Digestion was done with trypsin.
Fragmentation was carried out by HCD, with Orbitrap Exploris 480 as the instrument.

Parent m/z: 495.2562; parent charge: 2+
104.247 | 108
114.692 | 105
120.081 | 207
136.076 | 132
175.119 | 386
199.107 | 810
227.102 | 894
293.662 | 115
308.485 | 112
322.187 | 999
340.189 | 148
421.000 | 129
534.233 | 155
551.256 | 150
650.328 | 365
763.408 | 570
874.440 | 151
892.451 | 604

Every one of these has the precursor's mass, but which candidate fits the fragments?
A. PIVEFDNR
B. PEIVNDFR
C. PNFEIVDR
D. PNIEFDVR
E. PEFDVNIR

B fits best. Count the b and y ions that match: 3 for A, 8 for B, 2 for C, 2 for D and 4 for E.

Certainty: 0.99
Labelled peaks: 175.119 y1, 322.187 y2, 551.256 y4, 650.328 y5, 763.408 y6, 892.451 y7, 227.102 b2, 340.189 b3, 534.233 y4-NH3, 874.440 y7-H2O, 199.107 a2, 120.081 imm(F)